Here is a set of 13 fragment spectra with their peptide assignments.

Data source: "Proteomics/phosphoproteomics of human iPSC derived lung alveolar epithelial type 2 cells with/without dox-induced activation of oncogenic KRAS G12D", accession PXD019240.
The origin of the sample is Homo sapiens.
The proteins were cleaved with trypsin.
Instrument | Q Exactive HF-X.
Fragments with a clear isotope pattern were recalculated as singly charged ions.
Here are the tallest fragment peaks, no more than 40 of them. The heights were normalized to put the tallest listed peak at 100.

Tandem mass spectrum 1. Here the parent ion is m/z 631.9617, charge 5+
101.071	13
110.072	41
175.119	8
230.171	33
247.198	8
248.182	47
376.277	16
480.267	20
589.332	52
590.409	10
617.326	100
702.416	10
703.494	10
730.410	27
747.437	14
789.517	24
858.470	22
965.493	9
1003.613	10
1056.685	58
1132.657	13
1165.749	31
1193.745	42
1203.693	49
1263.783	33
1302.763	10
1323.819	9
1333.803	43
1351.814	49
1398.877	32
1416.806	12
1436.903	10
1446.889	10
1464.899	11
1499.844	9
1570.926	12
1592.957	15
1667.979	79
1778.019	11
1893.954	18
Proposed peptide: [TMT6plex]-IIGAK[TMT6plex]DHASIQM[Oxidation]NVAEVDK[TMT6plex]VTGR
Reliability: confident, 99%
Close rivals: none found
Assigned peaks:
  1056.685 b6
  1351.814 b9
  1203.693 y9
  1333.803 b9-18
  1193.745 b7
  110.072 imm. H
  230.171 intact tag
  1165.749 a7
  789.517 y5
  1592.957 b11
  101.071 imm. Q
  1132.657 y8
  1416.806 y11
  1464.899 b10
  1436.903 a10
  1003.613 y7
  1302.763 y10
  1446.889 b10-18
  1323.819 a9
  1499.844 y12-64
  175.119 y1

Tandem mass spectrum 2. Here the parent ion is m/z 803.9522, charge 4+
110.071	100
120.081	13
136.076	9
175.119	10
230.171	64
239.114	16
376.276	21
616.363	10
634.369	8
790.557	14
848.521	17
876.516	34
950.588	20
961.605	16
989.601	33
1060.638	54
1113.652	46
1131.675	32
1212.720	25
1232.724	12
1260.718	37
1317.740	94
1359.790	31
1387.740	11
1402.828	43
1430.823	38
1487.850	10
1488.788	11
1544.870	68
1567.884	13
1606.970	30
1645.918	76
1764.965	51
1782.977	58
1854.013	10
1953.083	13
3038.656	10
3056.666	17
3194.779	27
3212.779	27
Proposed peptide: [TMT6plex]-RTELFIAAEGIHTGQFVYC[Carbamidomethyl]GK[TMT6plex]K[TMT6plex]
Reliability: confident, 99%
Close rivals: none found
Assigned peaks:
  110.071 imm. H
  1317.740 b10
  1645.918 y10
  1544.870 y9
  230.171 intact tag
  1782.977 y11
  1060.638 b7
  1764.965 y11-18
  1113.652 y5
  1402.828 a11
  1430.823 b11
  1260.718 b9
  876.516 b5
  989.601 b6
  1131.675 b8
  1359.790 y7
  3212.779 p
  1212.720 y6
  376.276 y1
  950.588 y4
  848.521 a5
  239.114 internal HT
  961.605 a6
  790.557 y3
  1567.884 b12
  120.081 imm. F
  1953.083 y13
  1232.724 a9
  1487.850 y8
  616.363 b3
  1854.013 b15
  136.076 imm. Y

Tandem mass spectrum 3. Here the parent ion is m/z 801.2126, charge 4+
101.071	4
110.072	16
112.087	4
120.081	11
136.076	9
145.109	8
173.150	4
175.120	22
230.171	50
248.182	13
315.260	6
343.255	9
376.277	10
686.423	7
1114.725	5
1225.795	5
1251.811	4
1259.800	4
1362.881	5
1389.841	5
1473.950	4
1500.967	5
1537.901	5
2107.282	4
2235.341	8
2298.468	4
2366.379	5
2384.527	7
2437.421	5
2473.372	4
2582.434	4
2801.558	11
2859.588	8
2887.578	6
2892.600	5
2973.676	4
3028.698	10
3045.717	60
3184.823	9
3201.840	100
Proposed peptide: [TMT6plex]-ISTVVSSK[TMT6plex]EVNK[TMT6plex]FQMAYSNLLR
Reliability: fairly confident, 90%
Close rivals: none found
Assigned peaks:
  3201.840 p
  230.171 intact tag
  175.120 y1
  120.081 imm. F
  2801.558 b19
  136.076 imm. Y
  343.255 b1
  2859.588 y21
  2235.341 b14
  686.423 b9-18^2+
  315.260 a1
  2437.421 b16
  1389.841 b9
  2366.379 b15
  2473.372 y17
  2107.282 b13
  112.087 imm. R-17
  101.071 imm. Q

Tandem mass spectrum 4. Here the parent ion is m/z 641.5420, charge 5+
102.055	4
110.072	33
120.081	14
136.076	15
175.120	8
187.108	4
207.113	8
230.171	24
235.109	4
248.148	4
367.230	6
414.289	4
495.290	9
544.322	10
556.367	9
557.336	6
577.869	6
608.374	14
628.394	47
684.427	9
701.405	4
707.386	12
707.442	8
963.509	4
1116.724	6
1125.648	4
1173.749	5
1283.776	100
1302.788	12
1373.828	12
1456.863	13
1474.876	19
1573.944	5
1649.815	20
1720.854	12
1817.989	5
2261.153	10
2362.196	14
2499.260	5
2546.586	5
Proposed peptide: [TMT6plex]-HQLVHTGEK[TMT6plex]PFQC[Carbamidomethyl]TFEGC[Carbamidomethyl]GK[TMT6plex]R
Reliability: fairly confident, 90%
Close rivals: none found
Assigned peaks:
  110.072 imm. H
  230.171 intact tag
  120.081 imm. F
  608.374 b3
  495.290 b2
  175.120 y1
  707.442 b4
  367.230 b1
  248.148 b2^2+
  102.055 imm. E

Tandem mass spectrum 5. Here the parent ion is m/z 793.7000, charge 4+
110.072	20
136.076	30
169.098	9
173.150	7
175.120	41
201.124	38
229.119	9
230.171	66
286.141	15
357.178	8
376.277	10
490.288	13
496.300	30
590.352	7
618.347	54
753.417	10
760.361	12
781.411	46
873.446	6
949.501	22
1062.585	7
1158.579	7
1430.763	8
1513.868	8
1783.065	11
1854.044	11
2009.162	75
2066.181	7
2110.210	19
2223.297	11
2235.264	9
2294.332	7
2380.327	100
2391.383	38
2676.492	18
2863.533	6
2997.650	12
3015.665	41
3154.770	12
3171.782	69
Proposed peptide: [TMT6plex]-PYQYPALTPEQK[TMT6plex]K[TMT6plex]ELSDIAHR
Reliability: confident, 99%
Close rivals: none found
Assigned peaks:
  2009.162 y13
  3171.782 p
  230.171 intact tag
  618.347 b3
  781.411 b4
  175.120 y1
  2391.383 y17
  201.124 internal LS
  496.300 y4
  136.076 imm. Y
  949.501 b6
  110.072 imm. H
  2110.210 y14
  2676.492 b17
  490.288 b2
  2997.650 b20
  1783.065 y11
  2223.297 y15
  753.417 a4
  229.119 internal DI
  169.098 internal PA
  1062.585 b7
  2294.332 y16
  590.352 a3

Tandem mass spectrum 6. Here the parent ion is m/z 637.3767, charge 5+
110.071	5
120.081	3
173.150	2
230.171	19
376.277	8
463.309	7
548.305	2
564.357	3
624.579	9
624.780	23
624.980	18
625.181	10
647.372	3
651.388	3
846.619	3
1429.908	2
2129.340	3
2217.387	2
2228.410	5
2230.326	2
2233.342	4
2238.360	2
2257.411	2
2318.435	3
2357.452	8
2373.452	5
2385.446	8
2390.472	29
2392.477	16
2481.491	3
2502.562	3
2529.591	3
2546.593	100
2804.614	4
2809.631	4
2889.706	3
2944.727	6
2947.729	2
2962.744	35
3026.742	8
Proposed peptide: [TMT6plex]-NGFVVLK[TMT6plex]GRPC[Carbamidomethyl]K[TMT6plex]IVEM[Oxidation]STSK[TMT6plex]
Reliability: fairly confident, 90%
Close rivals: none found
Assigned peaks:
  624.780 p-64^5+ isotope
  230.171 intact tag
  624.980 p-64^5+ 2nd isotope
  625.181 p-64^5+ 3rd isotope
  624.579 p-64^5+
  2385.446 b15
  2357.452 a15
  376.277 y1
  463.309 y2
  651.388 y4
  564.357 y3
  647.372 b4
  120.081 imm. F
  1429.908 b9
  548.305 b3

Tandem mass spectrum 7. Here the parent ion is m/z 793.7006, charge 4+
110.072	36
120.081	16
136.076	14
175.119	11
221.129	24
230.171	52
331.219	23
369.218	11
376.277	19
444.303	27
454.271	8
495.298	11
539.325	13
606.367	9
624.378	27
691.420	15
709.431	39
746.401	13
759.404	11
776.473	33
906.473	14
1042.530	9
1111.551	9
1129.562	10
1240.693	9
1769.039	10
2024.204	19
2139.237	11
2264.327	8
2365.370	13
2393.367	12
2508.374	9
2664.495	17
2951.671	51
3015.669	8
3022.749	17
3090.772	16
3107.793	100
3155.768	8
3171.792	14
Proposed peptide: [TMT6plex]-TIPWLEDRVPQK[TMT6plex]TIQEM[Oxidation]QQK[TMT6plex]
Reliability: fairly confident, 90%
Close rivals: none found
Assigned peaks:
  230.171 intact tag
  709.431 b4-18
  444.303 b2
  331.219 b1
  376.277 y1
  2024.204 y13-64
  2664.495 y18-64
  3171.792 p
  2365.370 a16
  2393.367 b16
  2139.237 y14-64
  1769.039 y11-64
  1240.693 b8
  2264.327 b15

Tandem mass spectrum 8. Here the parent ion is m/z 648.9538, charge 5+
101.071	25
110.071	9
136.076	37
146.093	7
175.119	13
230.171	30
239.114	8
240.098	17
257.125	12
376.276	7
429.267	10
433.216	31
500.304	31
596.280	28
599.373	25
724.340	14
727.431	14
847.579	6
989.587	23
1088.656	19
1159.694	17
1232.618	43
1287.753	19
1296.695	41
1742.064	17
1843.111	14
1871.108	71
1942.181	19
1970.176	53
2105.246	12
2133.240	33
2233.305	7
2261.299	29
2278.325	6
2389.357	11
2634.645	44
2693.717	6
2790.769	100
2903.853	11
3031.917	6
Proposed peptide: [TMT6plex]-C[Carbamidomethyl]EIK[TMT6plex]VAQPK[TMT6plex]EVYQQQQYGSGGR
Reliability: confident, 99%
Close rivals: none found
Assigned peaks:
  1871.108 b10
  1970.176 b11
  1296.695 y19-17^2+
  136.076 imm. Y
  2133.240 b12
  433.216 y5
  230.171 intact tag
  2261.299 b13
  596.280 y6
  101.071 imm. Q
  989.587 b4
  1942.181 a11
  1088.656 b5
  1287.753 b7
  1159.694 b6
  1742.064 b9
  724.340 y7
  1843.111 a10
  175.119 y1
  257.125 internal QQ
  2105.246 a12
  2389.357 b14
  2233.305 a13

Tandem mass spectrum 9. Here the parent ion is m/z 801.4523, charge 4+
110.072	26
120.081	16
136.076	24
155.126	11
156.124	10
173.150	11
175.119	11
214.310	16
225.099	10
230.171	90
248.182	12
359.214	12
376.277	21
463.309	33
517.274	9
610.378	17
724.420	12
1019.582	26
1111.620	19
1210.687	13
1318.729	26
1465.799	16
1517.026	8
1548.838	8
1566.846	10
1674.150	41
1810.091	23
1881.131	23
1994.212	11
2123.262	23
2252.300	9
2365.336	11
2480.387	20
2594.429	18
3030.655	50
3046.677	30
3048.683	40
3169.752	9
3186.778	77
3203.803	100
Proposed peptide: [TMT6plex]-EHEK[TMT6plex]EVLQK[TMT6plex]AIEENNNFSK[TMT6plex]
Reliability: fairly confident, 90%
Close rivals: none found
Assigned peaks:
  230.171 intact tag
  463.309 y2
  110.072 imm. H
  376.277 y1
  1111.620 b5
  610.378 y3
  120.081 imm. F
  1210.687 b6
  359.214 b1
  724.420 y4
  2365.336 b14

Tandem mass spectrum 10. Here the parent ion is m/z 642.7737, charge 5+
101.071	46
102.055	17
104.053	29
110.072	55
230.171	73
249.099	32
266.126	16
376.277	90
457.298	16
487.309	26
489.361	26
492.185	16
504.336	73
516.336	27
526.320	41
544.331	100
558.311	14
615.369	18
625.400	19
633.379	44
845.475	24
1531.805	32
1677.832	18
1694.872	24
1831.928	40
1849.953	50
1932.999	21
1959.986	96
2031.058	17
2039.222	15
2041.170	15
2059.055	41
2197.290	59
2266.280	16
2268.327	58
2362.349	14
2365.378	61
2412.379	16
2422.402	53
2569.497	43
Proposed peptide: [TMT6plex]-LGGSPFGPAGTGK[TMT6plex]TESVK[TMT6plex]ALGHQLGR
Reliability: fairly confident, 90%
Close rivals: none found
Assigned peaks:
  544.331 b4
  230.171 intact tag
  2365.378 y19
  2197.290 y17
  2268.327 y18
  110.072 imm. H
  2422.402 y20
  101.071 imm. Q
  526.320 b4-18
  516.336 a4
  845.475 b7
  102.055 imm. E
  2412.379 b19-18
  457.298 b3
  2039.222 y15

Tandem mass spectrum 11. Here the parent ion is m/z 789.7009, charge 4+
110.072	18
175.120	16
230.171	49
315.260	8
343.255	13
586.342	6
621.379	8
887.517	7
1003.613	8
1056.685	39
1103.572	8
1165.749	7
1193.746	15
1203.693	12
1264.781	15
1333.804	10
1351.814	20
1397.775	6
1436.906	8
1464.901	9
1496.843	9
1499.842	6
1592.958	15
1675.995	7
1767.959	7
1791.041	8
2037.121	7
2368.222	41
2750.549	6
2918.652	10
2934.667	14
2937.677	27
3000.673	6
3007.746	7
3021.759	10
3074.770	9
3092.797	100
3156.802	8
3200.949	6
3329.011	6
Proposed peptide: [TMT6plex]-IIGAK[TMT6plex]DHASIQM[Oxidation]NVAEVDK[TMT6plex]VTGR
Reliability: fairly confident, 90%
Close rivals: none found
Assigned peaks:
  230.171 intact tag
  1056.685 b6
  1351.814 b9
  110.072 imm. H
  175.120 y1
  1193.746 b7
  1264.781 b8
  1592.958 b11
  343.255 b1
  1203.693 y9
  1333.804 b9-18
  1464.901 b10
  315.260 a1
  1436.906 a10
  1003.613 y7
  1165.749 a7
  887.517 y6-17
  1675.995 b12-64
  1499.842 y12-64

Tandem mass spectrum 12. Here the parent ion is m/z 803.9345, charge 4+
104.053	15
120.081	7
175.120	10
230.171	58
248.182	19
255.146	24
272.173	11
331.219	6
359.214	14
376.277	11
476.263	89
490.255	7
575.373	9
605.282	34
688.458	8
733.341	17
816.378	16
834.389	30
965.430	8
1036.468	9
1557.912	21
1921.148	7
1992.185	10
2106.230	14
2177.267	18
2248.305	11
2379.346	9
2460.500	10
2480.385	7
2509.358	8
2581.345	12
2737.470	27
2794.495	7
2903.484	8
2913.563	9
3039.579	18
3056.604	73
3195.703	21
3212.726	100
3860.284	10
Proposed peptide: [TMT6plex]-EMDQTMAANAQK[TMT6plex]NK[TMT6plex]FLIDGFPR
Reliability: confident, 99%
Close rivals: none found
Assigned peaks:
  3212.726 p
  476.263 y4
  230.171 intact tag
  605.282 b3
  834.389 b5
  2737.470 b18
  255.146 y2-17
  2177.267 y15
  733.341 b4
  816.378 b5-18
  104.053 imm. M
  359.214 b1
  2106.230 y14
  2248.305 y16
  272.173 y2
  175.120 y1
  1992.185 y13
  2379.346 y17
  1036.468 b7
  965.430 b6
  2509.358 b16
  2794.495 b19
  1921.148 y12
  2480.385 y18
  120.081 imm. F
  490.255 b2
  331.219 a1

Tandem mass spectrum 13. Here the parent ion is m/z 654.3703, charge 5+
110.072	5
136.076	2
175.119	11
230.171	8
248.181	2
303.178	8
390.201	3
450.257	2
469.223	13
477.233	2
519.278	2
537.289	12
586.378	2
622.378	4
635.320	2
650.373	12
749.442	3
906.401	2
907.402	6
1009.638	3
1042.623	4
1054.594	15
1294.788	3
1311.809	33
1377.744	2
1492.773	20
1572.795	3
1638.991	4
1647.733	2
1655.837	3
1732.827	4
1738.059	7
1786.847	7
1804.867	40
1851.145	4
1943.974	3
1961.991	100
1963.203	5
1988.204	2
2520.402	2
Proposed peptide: [TMT6plex]-GYSLVSGGTDNHLVLVDLRPK[TMT6plex]GLDGAR
Reliability: fairly confident, 90%
Close rivals: none found
Assigned peaks:
  1311.809 y10
  650.373 b4
  537.289 b3
  175.119 y1
  230.171 intact tag
  303.178 y3
  1738.059 y14
  110.072 imm. H
  622.378 a4
  1638.991 y13
  1851.145 y15
  1042.623 y8
  1294.788 y10-17
  749.442 b5
  450.257 b2
  519.278 b3-18
  1988.204 y16
  136.076 imm. Y